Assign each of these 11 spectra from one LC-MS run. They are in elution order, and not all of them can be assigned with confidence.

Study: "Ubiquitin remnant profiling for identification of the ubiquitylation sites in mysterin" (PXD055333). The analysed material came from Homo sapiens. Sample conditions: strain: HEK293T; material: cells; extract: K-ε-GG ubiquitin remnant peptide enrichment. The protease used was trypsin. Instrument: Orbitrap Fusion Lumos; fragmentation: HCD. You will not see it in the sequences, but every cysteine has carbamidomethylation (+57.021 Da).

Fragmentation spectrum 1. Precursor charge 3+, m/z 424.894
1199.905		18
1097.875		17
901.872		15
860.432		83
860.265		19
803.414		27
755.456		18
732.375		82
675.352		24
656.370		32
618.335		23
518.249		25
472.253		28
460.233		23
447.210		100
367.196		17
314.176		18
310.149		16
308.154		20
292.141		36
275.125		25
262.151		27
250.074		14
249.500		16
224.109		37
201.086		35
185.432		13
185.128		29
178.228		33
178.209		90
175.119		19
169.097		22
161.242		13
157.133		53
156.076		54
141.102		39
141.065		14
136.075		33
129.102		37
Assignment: IAEVGAGGNK[+114.0429]SR
Assignment confidence: near certain
Calculated monoisotopic mass: 1271.6582 Da
Matched intensity: 30%
Bonds covered: 8 of 11
Measured neutral mass: 1271.660 Da
Labelled peaks: 860.432 is y8, 732.375 is y6, 157.133 is a2, 185.128 is b2, 803.414 is y7, 262.151 is y2, 675.352 is y5, 618.335 is y4, 175.119 is y1

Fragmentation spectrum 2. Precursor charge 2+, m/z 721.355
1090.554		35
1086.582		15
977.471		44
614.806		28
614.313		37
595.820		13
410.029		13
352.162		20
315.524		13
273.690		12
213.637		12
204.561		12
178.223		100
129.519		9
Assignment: DVHLSK[+114.0429]EQESR
Assignment confidence: very likely
Calculated monoisotopic mass: 1440.6957 Da
Matched intensity: 37%
Bonds covered: 3 of 10
Measured neutral mass: 1440.695 Da
Labelled peaks: 977.471 is y7, 614.313 is y9(2+), 1090.554 is y8, 352.162 is b3

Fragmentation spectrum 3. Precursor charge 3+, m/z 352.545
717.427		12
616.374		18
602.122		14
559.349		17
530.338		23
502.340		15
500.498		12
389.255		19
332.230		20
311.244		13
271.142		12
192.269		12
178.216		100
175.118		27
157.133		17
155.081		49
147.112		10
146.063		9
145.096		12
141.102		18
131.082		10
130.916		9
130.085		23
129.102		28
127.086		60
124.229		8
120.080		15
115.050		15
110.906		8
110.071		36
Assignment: GPLATGGIK[+114.0429]K
Assignment confidence: near certain
Calculated monoisotopic mass: 1054.6135 Da
Matched intensity: 39%
Bonds covered: 7 of 9
Measured neutral mass: 1054.613 Da
Labelled peaks: 127.086 is a2, 155.081 is b2, 129.102 is y1-18, 130.085 is y1-17, 389.255 is y2, 616.374 is y5, 559.349 is y4, 502.340 is y3, 717.427 is y6, 147.112 is y1

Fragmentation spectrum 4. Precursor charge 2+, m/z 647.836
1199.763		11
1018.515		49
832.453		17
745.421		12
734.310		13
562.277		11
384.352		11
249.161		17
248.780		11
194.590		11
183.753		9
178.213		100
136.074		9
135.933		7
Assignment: IYGESADAVK[+114.0429]K
Assignment confidence: likely
Runners-up: IYGESADAVKK[+114.0429] (long shot)
Measured neutral mass: 1293.657 Da
Labelled peaks under the best match: 1018.515 is y9, 832.453 is y7, 249.161 is a2, 745.421 is y6, 136.074 is imm(Y)

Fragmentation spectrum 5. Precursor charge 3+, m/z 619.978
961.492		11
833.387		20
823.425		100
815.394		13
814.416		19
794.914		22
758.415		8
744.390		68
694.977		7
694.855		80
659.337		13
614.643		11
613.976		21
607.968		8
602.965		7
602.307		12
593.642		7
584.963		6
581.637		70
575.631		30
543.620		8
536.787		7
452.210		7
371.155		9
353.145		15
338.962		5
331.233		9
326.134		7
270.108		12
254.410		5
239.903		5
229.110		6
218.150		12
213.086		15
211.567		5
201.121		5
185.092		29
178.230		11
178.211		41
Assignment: DPGTVANK[+114.0429]KEEEDLAK
Assignment confidence: very likely
Runners-up: DPGTVANKK[+114.0429]EEEDLAK (long shot)
Calculated monoisotopic mass: 1856.9116 Da
Matched intensity: 72%
Bonds covered: 10 of 15
Measured neutral mass: 1856.912 Da
Labelled peaks under the best match: 823.425 is y14(2+), 694.855 is y11(2+), 581.637 is y15(3+), 744.390 is y12(2+), 185.092 is a2, 794.914 is y13(2+), 613.976 is precursor-18(3+), 833.387 is y7, 814.416 is y14-18(2+), 213.086 is b2, 353.145 is b4-18, 659.337 is y10(2+), 218.150 is y2, 270.108 is b3, 961.492 is y8, 371.155 is b4, 331.233 is y3, 452.210 is b5-18, 201.121 is y2-17

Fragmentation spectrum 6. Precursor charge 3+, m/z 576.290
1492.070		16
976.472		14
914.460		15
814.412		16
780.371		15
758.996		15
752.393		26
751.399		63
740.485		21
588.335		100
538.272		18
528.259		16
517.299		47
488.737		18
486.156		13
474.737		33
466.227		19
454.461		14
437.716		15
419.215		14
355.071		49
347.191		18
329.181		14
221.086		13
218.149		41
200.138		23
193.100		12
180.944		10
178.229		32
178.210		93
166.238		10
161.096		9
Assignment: GAFHTK[+114.0429]GYYAAVEAK
Assignment confidence: very likely
Calculated monoisotopic mass: 1725.8475 Da
Matched intensity: 45%
Bonds covered: 6 of 14
Measured neutral mass: 1725.848 Da
Labelled peaks: 588.335 is y6, 751.399 is y7, 517.299 is y5, 218.149 is y2, 200.138 is y2-18, 347.191 is y3, 488.737 is b8(2+), 538.272 is internal HTK[+114.0429]G, 914.460 is y8, 329.181 is y3-18, 976.472 is b8

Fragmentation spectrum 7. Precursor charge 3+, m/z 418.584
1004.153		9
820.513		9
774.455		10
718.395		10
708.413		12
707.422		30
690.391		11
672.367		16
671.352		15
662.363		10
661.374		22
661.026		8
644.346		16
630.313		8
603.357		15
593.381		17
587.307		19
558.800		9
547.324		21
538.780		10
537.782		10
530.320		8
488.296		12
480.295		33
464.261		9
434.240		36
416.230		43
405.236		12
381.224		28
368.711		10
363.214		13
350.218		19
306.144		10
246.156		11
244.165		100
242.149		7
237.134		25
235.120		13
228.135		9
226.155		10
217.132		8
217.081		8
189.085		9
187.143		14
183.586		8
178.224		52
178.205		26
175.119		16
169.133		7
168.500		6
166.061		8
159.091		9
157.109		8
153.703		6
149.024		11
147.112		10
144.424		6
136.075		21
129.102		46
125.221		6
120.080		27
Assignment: KFGTINIVHPK
Assignment confidence: near certain
Calculated monoisotopic mass: 1252.7292 Da
Matched intensity: 56%
Bonds covered: 7 of 10
Measured neutral mass: 1252.730 Da
Labelled peaks: 244.165 is y2, 129.102 is y1-18, 416.230 is b4-18, 434.240 is b4, 480.295 is y4, 707.422 is y6, 381.224 is y3, 120.080 is imm(F), 237.134 is internal VH, 661.374 is b6, 547.324 is b5, 350.218 is internal IVH, 593.381 is y5, 644.346 is b6-17, 363.214 is y3-18, 235.120 is internal HP, 690.391 is y6-17, 226.155 is y2-18, 306.144 is internal FGT, 774.455 is b7, 147.112 is y1, 820.513 is y7, 228.135 is internal IN, 464.261 is internal NIVH

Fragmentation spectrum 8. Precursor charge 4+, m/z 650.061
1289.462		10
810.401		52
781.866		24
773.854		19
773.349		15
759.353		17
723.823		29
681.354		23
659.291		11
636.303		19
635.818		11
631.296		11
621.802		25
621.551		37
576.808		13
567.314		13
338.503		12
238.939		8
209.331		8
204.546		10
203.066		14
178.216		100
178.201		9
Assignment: SDEDKDKEGEALEVK[+114.0429]ENSGYLK
Assignment confidence: very likely
Calculated monoisotopic mass: 2596.2140 Da
Matched intensity: 36%
Bonds covered: 7 of 21
Measured neutral mass: 2596.215 Da
Labelled peaks: 810.401 is y7, 723.823 is b13(2+), 681.354 is y6, 773.854 is b14(2+) M+1, 773.349 is b14(2+), 203.066 is b2, 567.314 is y5, 659.291 is b12(2+)

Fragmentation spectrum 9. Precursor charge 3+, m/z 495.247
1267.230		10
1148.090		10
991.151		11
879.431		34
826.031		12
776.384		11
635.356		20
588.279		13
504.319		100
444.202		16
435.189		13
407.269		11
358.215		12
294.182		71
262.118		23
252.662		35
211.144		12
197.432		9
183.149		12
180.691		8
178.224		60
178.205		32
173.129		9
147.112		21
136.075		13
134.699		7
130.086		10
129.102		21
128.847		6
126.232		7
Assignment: FNTK[+114.0429]DEMPIFK
Assignment confidence: near certain
Calculated monoisotopic mass: 1482.7177 Da
Matched intensity: 63%
Bonds covered: 7 of 10
Measured neutral mass: 1482.719 Da
Labelled peaks: 504.319 is y4, 294.182 is y2, 252.662 is y4(2+), 879.431 is y7, 262.118 is b2, 129.102 is y1-18, 147.112 is y1, 635.356 is y5, 588.279 is b4-17, 211.144 is internal PI, 358.215 is internal PIF, 183.149 is internal PI-28, 407.269 is y3, 130.086 is y1-17

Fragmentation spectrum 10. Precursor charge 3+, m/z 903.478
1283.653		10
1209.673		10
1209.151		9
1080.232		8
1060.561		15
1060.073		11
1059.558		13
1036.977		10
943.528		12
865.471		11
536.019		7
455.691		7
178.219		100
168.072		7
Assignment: YQGK[+114.0429]ADAPVALVVHMAPASVLVDSR
Assignment confidence: toss-up
Measured neutral mass: 2707.412 Da
Labelled peaks: 1060.561 is b20(2+), 1059.558 is y21(2+), 943.528 is y9, 1209.151 is y23(2+)

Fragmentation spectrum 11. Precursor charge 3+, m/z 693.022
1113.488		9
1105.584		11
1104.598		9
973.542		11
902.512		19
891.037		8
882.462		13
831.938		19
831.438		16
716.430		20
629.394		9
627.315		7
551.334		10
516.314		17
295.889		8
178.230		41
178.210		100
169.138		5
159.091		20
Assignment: AGWTPEGK[+114.0429]YAWSILLDR
Assignment confidence: very likely
Calculated monoisotopic mass: 2076.0429 Da
Matched intensity: 37%
Bonds covered: 6 of 16
Measured neutral mass: 2076.044 Da
Labelled peaks: 159.091 is imm(W), 716.430 is y6, 831.938 is y13(2+) M+1, 902.512 is y7, 516.314 is y4, 831.438 is y13(2+), 973.542 is y8, 629.394 is y5